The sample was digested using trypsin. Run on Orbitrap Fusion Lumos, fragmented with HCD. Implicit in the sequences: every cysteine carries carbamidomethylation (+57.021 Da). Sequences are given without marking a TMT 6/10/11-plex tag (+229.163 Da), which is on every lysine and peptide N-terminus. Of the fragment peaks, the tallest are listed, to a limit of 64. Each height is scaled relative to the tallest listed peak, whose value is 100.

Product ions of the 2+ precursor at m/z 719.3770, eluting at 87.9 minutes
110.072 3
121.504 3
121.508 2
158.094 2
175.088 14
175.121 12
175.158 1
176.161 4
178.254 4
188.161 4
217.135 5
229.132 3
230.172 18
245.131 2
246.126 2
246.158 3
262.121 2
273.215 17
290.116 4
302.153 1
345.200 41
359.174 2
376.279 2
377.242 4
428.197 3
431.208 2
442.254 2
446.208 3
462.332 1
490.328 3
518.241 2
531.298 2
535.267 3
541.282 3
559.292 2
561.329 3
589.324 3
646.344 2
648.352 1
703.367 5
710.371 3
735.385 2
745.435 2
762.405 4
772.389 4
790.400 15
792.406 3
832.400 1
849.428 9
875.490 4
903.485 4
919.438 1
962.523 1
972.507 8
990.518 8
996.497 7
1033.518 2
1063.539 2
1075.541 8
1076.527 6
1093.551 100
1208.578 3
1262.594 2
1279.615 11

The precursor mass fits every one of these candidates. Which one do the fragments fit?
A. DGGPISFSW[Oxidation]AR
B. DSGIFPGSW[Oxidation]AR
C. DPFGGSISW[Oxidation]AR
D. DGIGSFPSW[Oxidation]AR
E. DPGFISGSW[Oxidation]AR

DPFGGSISW[Oxidation]AR, candidate C. A count of matched b and y ions gives 7 for A, 7 for B, 17 for C, 7 for D and 11 for E.

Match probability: 90%
Annotated peaks:
| m/z | ion |
|---|---|
| 158.094 | y1-NH3 |
| 175.121 | y1 |
| 217.135 | PF-CO internal |
| 229.132 | y2-NH3 |
| 230.172 | tag ion |
| 245.131 | PF internal |
| 246.158 | y2 |
| 262.121 | FGG internal |
| 290.116 | SW[Oxidation] internal |
| 302.153 | PFG internal |
| 345.200 | b1 |
| 359.174 | PFGG internal |
| 431.208 | y3-NH3 |
| 442.254 | b2 |
| 446.208 | PFGGS internal |
| 518.241 | y4-NH3 |
| 535.267 | y4 |
| 559.292 | PFGGSI internal |
| 561.329 | a3 |
| 589.324 | b3 |
| 646.344 | b4 |
| 648.352 | y5 |
| 703.367 | b5 |
| 710.371 | prec-H2O++ |
| 735.385 | y6 |
| 762.405 | a6 |
| 772.389 | b6-H2O |
| 790.400 | b6 |
| 792.406 | y7 |
| 832.400 | y8-NH3 |
| 849.428 | y8 |
| 875.490 | a7 |
| 903.485 | b7 |
| 962.523 | a8 |
| 972.507 | b8-H2O |
| 990.518 | b8 |
| 996.497 | y9 |
| 1075.541 | y10-H2O |
| 1076.527 | y10-NH3 |
| 1093.551 | y10 |